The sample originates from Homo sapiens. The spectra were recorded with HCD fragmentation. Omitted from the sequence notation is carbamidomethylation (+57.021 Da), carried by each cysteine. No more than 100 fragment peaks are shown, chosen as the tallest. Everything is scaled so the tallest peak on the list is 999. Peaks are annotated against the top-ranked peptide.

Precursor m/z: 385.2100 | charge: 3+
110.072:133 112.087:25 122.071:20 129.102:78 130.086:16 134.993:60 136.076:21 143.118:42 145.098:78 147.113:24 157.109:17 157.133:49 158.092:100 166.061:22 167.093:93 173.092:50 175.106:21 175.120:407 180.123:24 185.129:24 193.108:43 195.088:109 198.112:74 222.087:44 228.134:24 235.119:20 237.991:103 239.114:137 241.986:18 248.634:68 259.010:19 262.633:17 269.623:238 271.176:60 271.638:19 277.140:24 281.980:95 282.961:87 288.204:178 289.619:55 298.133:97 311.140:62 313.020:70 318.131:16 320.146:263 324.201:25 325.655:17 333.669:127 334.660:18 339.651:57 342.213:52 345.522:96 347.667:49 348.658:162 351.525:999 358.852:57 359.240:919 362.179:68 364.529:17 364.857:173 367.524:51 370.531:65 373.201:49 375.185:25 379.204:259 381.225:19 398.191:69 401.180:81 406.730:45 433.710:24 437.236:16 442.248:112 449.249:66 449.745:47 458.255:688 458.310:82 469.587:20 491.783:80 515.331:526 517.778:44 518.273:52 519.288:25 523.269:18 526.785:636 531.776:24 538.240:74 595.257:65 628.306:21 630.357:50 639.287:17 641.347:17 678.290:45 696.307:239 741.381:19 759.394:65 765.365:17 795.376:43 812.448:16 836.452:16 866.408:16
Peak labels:
175.120	y1
288.204	y2
359.240	y3
180.123	y3^2
458.310	y4
515.331	y5
630.357	y6
759.394	y7
458.255	y8^2
526.785	y9^2
351.525	y9^3
239.114	b2
198.112	b3^2
262.633	b4^2
639.287	b5
320.146	b5^2
696.307	b6
348.658	b6^2
795.376	b7
398.191	b7^2
866.408	b8
433.710	b8^2
157.109	y1-H2O
158.092	y1-NH3
271.176	y2-NH3
342.213	y3-NH3
449.249	y8-H2O^2
449.745	y8-NH3^2
517.778	y9-H2O^2
518.273	y9-NH3^2
311.140	b5-H2O^2
678.290	b6-H2O
339.651	b6-H2O^2
379.204	parent-H2O^3
157.133	AL-CO internal
185.129	AL internal
228.134	GVA internal
401.180	RED internal
538.240	HRED internal
110.072	imm(H)
112.087	imm(R-NH3)
Best match: THREDGVALR, probability 0.99
Modified residues: none
Calculated monoisotopic mass: 1152.6000 Da
Share of listed intensity explained: 70%
Cleavages seen: 9 of 9
Protein match: Transcription factor 4 (TCF4, P15884)
Organism: Homo sapiens
Observed mass: 1152.608 Da
Residues whose order the peaks leave open: none